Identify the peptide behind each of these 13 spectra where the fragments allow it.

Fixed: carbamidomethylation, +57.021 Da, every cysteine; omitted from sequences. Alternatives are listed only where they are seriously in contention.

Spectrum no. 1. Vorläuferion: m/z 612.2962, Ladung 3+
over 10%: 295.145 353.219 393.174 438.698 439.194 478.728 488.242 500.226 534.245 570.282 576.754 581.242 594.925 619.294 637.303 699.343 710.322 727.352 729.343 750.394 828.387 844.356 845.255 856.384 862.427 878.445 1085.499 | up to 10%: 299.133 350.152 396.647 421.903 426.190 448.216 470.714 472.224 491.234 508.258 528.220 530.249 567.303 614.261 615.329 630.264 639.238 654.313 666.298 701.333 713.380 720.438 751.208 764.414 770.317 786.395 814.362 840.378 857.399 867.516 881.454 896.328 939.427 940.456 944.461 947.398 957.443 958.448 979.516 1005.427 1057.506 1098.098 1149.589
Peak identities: {"750.394": "y5", "637.303": "y4", "878.445": "y6", "727.352": "b6", "1085.499": "b9", "619.294": "y4-H2O", "500.226": "NHTF internal", "534.245": "b9-H2O++", "856.384": "b7", "710.322": "b6-NH3", "491.234": "y3-NH3", "470.714": "b8-NH3++", "1057.506": "a9", "979.516": "y7", "508.258": "y3", "939.427": "b8-H2O", "957.443": "b8"}
Peptide matches:
* LNHTFNETQIEWFR | 0.90
Chemical formula: C84H119N23O24
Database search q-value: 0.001
Source protein: Aconitate hydratase, mitochondrial (Aco2, Q99KI0)
Species: Mus musculus
Termini: one end was not made by the enzyme

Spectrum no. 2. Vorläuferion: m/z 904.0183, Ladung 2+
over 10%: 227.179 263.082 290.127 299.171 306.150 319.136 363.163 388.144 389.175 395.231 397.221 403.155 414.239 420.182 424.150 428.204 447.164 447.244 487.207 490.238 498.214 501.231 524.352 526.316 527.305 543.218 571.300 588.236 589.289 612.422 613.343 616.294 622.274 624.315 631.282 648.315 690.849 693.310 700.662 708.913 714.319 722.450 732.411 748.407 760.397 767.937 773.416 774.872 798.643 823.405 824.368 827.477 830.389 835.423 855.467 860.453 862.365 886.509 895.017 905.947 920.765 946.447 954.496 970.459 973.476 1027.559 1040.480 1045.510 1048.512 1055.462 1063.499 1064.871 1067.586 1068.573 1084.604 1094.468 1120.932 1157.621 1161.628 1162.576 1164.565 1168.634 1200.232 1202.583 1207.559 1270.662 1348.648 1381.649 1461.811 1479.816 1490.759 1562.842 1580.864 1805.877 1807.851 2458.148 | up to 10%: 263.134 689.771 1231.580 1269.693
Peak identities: {"1479.816": "y13", "1562.842": "y14-H2O", "1580.864": "y14", "954.496": "y8", "1067.586": "y9", "397.221": "y3", "895.017": "precursor-H2O++", "722.450": "b7-H2O", "1461.811": "y13-H2O", "1168.634": "y10", "227.179": "b2", "1269.693": "y11"}
Peptide matches:
* LLTPITTLTSQQIHQI | 0.90
Chemical formula: C81H139N21O25
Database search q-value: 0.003
Source protein: Collagen alpha-3(VI) chain (Col6a3, E9PWQ3)
Species: Mus musculus
Termini: one end was not made by the enzyme

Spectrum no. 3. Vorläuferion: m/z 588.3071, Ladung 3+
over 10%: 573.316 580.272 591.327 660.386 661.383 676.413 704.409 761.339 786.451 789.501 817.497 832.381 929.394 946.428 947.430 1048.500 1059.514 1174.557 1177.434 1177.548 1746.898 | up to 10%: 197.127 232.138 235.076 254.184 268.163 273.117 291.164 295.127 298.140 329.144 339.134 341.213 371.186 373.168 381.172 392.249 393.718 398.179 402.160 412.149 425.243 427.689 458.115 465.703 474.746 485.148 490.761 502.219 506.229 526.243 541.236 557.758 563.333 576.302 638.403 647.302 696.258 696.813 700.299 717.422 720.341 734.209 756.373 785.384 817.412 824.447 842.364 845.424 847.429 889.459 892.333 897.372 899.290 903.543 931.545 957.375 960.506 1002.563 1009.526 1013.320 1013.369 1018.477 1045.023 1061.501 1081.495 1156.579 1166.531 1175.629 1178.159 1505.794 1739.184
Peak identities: {"704.409": "b6", "761.339": "y8", "817.497": "b7", "832.381": "y9", "676.413": "a6", "591.327": "b5", "573.316": "b5-H2O", "929.394": "y10-NH3", "789.501": "a7", "946.428": "y10", "1059.514": "y11", "931.545": "b8", "291.164": "y3", "563.333": "a5", "381.172": "y8++", "756.373": "b15-H2O++", "903.543": "a8", "1002.563": "b9"}
Peptide matches:
* RVYATILNAGTNT(-h2o)DGSK | 0.15
* RVYATILNAGTNTD(-h2o)GSK | 0.15
* RVYATILNAGT(-h2o)NTDGSK | 0.10
The site of the modification is ambiguous.

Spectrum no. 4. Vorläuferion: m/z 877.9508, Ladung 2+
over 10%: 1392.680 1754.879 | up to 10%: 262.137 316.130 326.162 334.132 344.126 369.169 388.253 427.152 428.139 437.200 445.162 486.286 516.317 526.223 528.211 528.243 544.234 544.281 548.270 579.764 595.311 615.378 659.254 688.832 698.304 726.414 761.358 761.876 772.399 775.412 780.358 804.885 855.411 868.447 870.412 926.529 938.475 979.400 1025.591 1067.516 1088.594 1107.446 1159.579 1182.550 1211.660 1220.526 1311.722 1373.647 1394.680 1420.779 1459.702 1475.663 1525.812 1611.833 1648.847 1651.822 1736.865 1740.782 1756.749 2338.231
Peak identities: {"1754.879": "precursor", "1211.660": "y11", "544.234": "b5", "726.414": "y6", "445.162": "b4", "1025.591": "y9", "1525.812": "y14", "427.152": "b4-H2O", "804.885": "b15++", "428.139": "b4-NH3", "926.529": "y8", "659.254": "b6", "526.223": "b5-H2O", "1420.779": "y13-H2O", "262.137": "y2"}
Peptide matches:
* DNSQVN(deam)AVTVHTLLDK | 0.90
Chemical formula: C74H123N21O28
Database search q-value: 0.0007
Source protein: Caveolae-associated protein 2 (Cavin2, Q63918)
Species: Mus musculus

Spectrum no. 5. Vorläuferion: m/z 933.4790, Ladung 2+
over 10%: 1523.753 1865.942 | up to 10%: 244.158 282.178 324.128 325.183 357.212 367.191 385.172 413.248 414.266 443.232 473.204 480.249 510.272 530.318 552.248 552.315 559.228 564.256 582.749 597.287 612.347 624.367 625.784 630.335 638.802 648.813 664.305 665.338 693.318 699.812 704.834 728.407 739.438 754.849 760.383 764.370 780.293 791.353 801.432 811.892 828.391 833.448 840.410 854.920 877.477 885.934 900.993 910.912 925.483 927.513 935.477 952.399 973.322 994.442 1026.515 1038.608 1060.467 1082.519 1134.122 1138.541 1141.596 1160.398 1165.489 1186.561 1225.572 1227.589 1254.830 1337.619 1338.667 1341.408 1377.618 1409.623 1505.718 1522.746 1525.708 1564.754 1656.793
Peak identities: {"1865.942": "precursor", "1505.718": "y14-NH3", "704.834": "y13-NH3++", "1522.746": "y14", "1225.572": "y11", "1138.541": "y10", "728.407": "b7", "1338.667": "y12", "530.318": "y5", "510.272": "b5-H2O"}
Peptide matches:
* VLMPSLSPTMEQGNIVK, carrying a sodium ion in place of a proton (+21.982 Da) at an undetermined site | 0.40

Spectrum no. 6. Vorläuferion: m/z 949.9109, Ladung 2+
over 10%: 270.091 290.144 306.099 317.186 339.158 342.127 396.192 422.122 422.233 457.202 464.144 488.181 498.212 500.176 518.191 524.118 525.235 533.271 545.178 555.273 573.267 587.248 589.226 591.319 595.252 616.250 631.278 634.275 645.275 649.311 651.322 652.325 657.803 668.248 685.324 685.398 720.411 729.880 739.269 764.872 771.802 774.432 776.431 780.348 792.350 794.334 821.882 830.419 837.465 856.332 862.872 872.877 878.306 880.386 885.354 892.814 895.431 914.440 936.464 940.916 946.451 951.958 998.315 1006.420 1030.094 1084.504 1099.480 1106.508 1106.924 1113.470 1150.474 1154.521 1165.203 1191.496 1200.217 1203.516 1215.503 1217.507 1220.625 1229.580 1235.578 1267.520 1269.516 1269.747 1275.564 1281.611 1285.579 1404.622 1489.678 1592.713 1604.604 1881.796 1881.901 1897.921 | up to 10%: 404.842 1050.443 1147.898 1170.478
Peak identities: {"1592.713": "y14", "780.348": "y6", "500.176": "b5-H2O", "631.278": "b6", "652.325": "y5 iso1", "1267.520": "y11", "518.191": "b5", "634.275": "y11++", "1604.604": "b15-H2O", "651.322": "y5", "1113.470": "y9", "1170.478": "y10"}
Peptide matches:
* SSMPDLPGAM(ox)DEPYDTR as its M+1 isotope | 0.65

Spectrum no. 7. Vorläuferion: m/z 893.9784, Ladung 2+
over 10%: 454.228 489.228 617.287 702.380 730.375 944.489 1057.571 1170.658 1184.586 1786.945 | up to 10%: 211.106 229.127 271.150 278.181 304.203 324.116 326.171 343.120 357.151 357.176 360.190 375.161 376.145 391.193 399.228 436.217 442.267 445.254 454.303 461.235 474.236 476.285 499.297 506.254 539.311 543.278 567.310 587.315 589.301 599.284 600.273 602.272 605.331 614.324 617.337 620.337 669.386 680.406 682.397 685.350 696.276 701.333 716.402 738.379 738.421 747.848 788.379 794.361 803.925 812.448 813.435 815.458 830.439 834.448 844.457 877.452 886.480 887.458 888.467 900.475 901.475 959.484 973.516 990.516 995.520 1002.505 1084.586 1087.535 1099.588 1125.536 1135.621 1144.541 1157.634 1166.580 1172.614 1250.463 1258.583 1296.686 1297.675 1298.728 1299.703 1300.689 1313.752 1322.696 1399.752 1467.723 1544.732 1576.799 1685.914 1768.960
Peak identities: none
Peptide matches: no peptide assigned

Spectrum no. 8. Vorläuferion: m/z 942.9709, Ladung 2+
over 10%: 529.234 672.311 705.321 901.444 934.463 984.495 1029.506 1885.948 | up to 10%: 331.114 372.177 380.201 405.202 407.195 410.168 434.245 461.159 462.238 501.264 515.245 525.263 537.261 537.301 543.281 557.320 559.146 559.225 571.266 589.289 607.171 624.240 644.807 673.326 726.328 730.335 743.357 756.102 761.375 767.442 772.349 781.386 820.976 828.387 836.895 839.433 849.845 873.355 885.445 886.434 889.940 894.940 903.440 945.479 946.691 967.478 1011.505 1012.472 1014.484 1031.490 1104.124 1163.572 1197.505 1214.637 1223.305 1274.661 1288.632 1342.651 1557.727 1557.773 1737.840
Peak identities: {"901.444": "y7", "705.321": "y5", "934.463": "precursor-NH3++", "984.495": "b9", "1029.506": "y8", "672.311": "b6", "836.895": "y14++", "1342.651": "y11", "405.202": "y3", "525.263": "b5-H2O", "1012.472": "y8-NH3", "967.478": "b9-NH3", "828.387": "y14-NH3++", "543.281": "b5", "726.328": "b7-NH3", "743.357": "b7", "515.245": "y8++", "1163.572": "b11-NH3", "1011.505": "y8-H2O", "1557.773": "y13"}
Peptide matches:
* VLN(deam)SQEALQPVHYEEK | 0.85
* VLNSQ(deam)EALQPVHYEEK | 0.15
The site of the modification is ambiguous.
Chemical formula: C83H129N21O29
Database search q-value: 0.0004
Source protein: Amine oxidase [flavin-containing] B (Maob, Q8BW75)
Species: Mus musculus

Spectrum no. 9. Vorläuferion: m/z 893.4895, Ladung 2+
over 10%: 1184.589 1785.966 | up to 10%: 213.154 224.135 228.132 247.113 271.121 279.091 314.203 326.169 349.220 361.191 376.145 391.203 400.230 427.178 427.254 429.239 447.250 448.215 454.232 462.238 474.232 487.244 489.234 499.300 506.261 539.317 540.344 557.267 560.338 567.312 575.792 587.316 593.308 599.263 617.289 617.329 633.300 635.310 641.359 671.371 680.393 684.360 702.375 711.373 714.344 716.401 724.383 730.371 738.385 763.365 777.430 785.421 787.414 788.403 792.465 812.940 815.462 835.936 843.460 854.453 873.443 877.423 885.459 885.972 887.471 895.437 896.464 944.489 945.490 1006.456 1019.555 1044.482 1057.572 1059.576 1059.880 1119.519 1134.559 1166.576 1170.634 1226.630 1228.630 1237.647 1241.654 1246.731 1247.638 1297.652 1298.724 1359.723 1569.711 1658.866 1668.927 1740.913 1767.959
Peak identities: {"1785.966": "precursor", "447.250": "y4", "560.338": "y5", "429.239": "y4-H2O", "1668.927": "y15-H2O", "787.414": "y14++", "540.344": "b5", "1359.723": "y12", "671.371": "y12-H2O++", "1228.630": "y11-H2O", "427.254": "b4", "1226.630": "b11"}
Peptide matches:
* VLVDINNPEPLIQTAK + a sodium ion in place of a proton (+21.982 Da) (site open) | 0.30

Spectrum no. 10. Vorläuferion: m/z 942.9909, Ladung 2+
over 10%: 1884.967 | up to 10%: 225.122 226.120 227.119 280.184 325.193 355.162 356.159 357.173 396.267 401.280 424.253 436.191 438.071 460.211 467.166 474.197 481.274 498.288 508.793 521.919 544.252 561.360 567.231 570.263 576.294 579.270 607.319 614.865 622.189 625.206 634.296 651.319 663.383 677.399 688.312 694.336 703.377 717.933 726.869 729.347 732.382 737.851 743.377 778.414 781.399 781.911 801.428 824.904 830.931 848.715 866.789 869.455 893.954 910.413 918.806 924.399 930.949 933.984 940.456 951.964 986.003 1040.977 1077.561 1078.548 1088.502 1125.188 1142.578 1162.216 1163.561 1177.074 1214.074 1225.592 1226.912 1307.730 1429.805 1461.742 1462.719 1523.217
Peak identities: {"1884.967": "precursor", "481.274": "b6", "424.253": "b5", "325.193": "b4", "226.120": "b3", "778.414": "y6", "1077.561": "y9", "694.336": "y12-NH3++", "933.984": "precursor-H2O++", "401.280": "y3", "1461.742": "y13", "663.383": "y5"}
Peptide matches:
* APGVVGPTEADIDFDIIR | 0.65

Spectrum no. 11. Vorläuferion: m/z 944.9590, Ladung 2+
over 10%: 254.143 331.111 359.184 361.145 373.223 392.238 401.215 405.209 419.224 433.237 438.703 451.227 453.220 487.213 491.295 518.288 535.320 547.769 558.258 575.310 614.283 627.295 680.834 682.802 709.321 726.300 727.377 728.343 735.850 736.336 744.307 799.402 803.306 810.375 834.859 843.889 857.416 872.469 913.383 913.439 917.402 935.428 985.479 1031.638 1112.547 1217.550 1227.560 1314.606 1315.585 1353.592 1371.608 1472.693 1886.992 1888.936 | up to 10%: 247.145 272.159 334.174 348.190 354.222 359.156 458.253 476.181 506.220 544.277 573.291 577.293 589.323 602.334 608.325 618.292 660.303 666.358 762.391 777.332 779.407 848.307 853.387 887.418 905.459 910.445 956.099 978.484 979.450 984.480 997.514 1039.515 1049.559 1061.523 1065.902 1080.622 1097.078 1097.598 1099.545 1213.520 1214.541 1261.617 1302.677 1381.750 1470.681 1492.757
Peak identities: {"913.439": "y7", "401.215": "b4-H2O", "1371.608": "y12", "419.224": "b4", "451.227": "y3", "518.288": "b5", "727.377": "y5", "1314.606": "y11", "843.889": "y15-H2O++", "1227.560": "y10", "735.850": "y13++", "1112.547": "y9", "575.310": "b6", "614.283": "y10++", "1353.592": "y12-H2O", "547.769": "y9-H2O++", "887.418": "b9-H2O", "359.156": "VGSN(deam) internal", "334.174": "SFV internal", "1470.681": "y13", "984.480": "y8", "348.190": "ISF internal", "272.159": "b3"}
Peptide matches:
* AISFVGSN(deam)QAGEYIFER | 0.98
Chemical formula: C85H125N21O28
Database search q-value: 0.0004
Source protein: Methylmalonate-semialdehyde/malonate-semialdehyde dehydrogenase [acylating], mitochondrial (Aldh6a1, Q9EQ20)
Species: Mus musculus

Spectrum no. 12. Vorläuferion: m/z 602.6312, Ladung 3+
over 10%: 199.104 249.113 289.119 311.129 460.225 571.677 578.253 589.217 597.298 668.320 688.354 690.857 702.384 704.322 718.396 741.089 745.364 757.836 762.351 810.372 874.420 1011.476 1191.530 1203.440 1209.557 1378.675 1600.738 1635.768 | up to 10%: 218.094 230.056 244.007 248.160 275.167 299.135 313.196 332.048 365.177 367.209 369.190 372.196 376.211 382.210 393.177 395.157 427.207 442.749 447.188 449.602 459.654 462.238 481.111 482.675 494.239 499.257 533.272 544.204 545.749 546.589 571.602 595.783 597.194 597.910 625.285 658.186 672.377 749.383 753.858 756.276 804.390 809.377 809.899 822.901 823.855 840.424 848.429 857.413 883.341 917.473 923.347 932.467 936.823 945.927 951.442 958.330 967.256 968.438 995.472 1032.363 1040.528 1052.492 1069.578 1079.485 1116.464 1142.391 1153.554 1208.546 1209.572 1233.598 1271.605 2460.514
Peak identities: {"1635.768": "y15", "1378.675": "y13", "1191.530": "y11-NH3", "745.364": "y14-NH3++", "704.322": "y6", "1011.476": "y9", "874.420": "y8", "595.783": "y11-H2O++", "1208.546": "y11", "753.858": "y14++", "857.413": "y8-NH3", "499.257": "b5", "809.377": "y15-H2O++", "932.467": "b9"}
Peptide matches:
* GIEQAVQS(-h2o)HAVAEEEAR | 0.85
Chemical formula: C75H120N24O28
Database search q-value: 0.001
Source protein: MICOS complex subunit Mic60 (Immt, Q8CAQ8)
Species: Mus musculus

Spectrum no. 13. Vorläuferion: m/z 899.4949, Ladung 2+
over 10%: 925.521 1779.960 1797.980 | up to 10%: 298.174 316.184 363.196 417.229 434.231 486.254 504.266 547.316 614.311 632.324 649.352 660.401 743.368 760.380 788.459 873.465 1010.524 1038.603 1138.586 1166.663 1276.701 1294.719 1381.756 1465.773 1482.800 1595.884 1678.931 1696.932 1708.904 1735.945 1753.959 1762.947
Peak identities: {"1797.980": "precursor", "925.521": "y8", "788.459": "y7", "1482.800": "y13", "1595.884": "y14", "1381.756": "y12", "1038.603": "y9", "660.401": "y6", "547.316": "y5", "1166.663": "y10", "760.380": "b7", "434.231": "y4", "1696.932": "y15", "1294.719": "y11", "1010.524": "b9", "873.465": "b8", "417.229": "b4", "1138.586": "b10", "363.196": "y3", "614.311": "b6-H2O", "1465.773": "y13-NH3", "1276.701": "y11-H2O", "632.324": "b6", "298.174": "b3-H2O", "486.254": "b5-H2O", "316.184": "b3", "1678.931": "y15-H2O", "504.266": "b5"}
Peptide matches:
* TTLTSQQIHQILASTR | 0.99
Chemical formula: C76H132N24O26
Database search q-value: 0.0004
Source protein: Collagen alpha-3(VI) chain (Col6a3, E9PWQ3)
Species: Mus musculus
Termini: one end was not made by the enzyme

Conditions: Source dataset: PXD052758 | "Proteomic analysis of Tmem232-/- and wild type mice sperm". The biological source of the sample is Mus musculus. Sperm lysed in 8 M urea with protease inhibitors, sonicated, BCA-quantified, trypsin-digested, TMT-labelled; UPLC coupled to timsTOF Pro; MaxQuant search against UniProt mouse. Enzymatic digestion was performed using trypsin. Source instrument: timsTOF Pro. The peak lists were processed by MaxQuant, which moves fragments of known charge to their 1+ m/z.